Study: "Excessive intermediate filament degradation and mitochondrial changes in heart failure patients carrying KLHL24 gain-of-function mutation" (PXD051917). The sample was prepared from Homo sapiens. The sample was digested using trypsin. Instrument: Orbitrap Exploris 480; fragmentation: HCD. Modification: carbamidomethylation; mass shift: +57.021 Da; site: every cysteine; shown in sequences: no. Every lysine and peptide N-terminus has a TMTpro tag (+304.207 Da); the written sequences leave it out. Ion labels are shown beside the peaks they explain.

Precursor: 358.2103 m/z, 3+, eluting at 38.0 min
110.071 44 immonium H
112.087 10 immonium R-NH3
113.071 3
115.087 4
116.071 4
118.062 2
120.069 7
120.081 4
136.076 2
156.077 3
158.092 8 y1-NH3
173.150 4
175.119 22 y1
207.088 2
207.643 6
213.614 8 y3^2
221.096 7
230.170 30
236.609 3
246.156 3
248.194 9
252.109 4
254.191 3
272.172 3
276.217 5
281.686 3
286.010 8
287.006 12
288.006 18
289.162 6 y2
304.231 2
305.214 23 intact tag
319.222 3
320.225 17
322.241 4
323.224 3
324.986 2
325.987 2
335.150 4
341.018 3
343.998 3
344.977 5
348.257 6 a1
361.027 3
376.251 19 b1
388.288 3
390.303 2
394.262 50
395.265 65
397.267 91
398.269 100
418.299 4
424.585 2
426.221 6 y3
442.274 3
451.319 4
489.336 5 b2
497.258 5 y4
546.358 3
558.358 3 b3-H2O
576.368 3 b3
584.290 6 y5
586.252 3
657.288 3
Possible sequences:
  ALSAHNR	0.99
Chemical formula: C39[13C]7H78N14[15N]2O13
Theoretical neutral mass: 1071.6110 Da
Precursor error: -1.8 ppm
Explained intensity: 24%